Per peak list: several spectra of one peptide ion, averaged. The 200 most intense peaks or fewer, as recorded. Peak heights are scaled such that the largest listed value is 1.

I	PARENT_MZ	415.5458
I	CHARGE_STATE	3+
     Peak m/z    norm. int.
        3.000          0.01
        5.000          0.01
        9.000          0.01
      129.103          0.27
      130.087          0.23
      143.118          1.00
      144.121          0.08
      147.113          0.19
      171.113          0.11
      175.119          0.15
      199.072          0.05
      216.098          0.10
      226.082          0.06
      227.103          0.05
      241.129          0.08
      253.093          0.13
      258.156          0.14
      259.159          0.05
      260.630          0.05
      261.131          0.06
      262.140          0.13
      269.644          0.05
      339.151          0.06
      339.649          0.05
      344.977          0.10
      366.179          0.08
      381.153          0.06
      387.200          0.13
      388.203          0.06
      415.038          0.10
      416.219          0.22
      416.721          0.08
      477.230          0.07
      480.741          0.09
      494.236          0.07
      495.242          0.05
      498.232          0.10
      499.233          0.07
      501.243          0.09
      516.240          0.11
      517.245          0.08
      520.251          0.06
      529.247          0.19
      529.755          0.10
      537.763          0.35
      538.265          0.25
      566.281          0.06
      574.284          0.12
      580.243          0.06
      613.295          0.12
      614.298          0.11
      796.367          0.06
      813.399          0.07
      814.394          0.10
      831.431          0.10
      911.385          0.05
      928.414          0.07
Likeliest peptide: GLNETRPSQDK
Assignment confidence: 0.99
Could also be: -
Formula: C50H85N17O20
Backbone bonds with an ion: 7 of 10
From protein: Right origin-binding protein (rob, P0ACI0)
Location: 180-190
Residues whose order the peaks leave open: G1-L2, T5-R6, S8-Q9
What each peak is:
- 147.113: y1+
- 262.140: y2+
- 477.230: y4+
- 574.284: y5+
- 831.431: y7+
- 480.741: y8++
- 537.763: y9++
- 171.113: b2+
- 129.103: y1-H2O+
- 130.087: y1-NH3+
- 529.247: y9-NH3++
- 143.118: a2+
- 216.098: int SQ
- 258.156: int TR
- 387.200: int ETR
- 501.243: int NETR
- 144.121: a2+ M+1
- 259.159: int TR M+1
- 388.203: int ETR M+1
- 529.755: y9-NH3++ M+1
- 538.265: y9++ M+1

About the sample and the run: This one is from Escherichia coli. Fragmentation used: HCD.